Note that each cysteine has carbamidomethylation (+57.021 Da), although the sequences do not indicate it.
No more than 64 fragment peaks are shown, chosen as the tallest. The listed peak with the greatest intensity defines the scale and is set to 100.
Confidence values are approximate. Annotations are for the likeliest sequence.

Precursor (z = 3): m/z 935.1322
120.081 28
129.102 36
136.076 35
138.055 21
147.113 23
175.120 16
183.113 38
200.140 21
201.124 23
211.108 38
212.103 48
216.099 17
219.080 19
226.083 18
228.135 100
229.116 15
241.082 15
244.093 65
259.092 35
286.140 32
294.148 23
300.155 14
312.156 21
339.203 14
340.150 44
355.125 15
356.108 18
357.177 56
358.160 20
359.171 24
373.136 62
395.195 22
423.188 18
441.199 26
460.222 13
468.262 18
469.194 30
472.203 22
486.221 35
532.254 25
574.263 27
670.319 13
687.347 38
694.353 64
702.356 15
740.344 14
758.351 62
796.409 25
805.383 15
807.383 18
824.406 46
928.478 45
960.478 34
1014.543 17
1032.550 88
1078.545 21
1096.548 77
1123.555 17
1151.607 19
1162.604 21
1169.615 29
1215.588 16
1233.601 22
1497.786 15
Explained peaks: y1 at 147.113; y2 at 294.148; y3 at 395.195; y4 at 532.254; y6 at 758.351; y9 at 1096.548; y10 at 1233.601; y16²⁺ at 960.478; b2 at 228.135; b3 at 357.177; b4 at 486.221; y1-H2O at 129.102; y6-CH4SO at 694.353; y6-H2O at 740.344; y9-CH4SO at 1032.550; y9-H2O at 1078.545; y10-CH4SO at 1169.615; y10-H2O at 1215.588; y13-CH4SO at 1497.786; y16-CH4SO²⁺ at 928.478; b2-NH3 at 211.108; b3-NH3 at 340.150; b4-NH3 at 469.194; a2 at 200.140; VAD internal at 286.140; EVA internal at 300.155; PLQ internal at 339.203; NEE-H2O internal at 355.125; EEV internal at 358.160; PNF internal at 359.171; NEE internal at 373.136; PNFT internal at 460.222; NEEV internal at 472.203; PNFTN internal at 574.263; PNFTNI internal at 687.347; PLQPEH internal at 702.356; F immonium at 120.081
Top candidate: LNEEVADLPNFTNIHPLQPEHTM(+15.99)K (highly likely)
Molecular formula: C123H191N33O40S; Calculated monoisotopic mass: 2802.3647 Da; Cleavages seen: 11 of 23; From protein: Probable glycine dehydrogenase (decarboxylating) subunit 2 (gcvPB, P62031); Protein positions: 79-102

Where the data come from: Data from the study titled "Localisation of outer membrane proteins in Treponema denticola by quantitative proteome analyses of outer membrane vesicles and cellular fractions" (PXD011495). In terms of species, the sample is from Treponema denticola ATCC 35405. Recorded for this sample: strain: ATCC 35405. For digestion, trypsin was used. MS2 spectra: HCD, acquired on Q Exactive.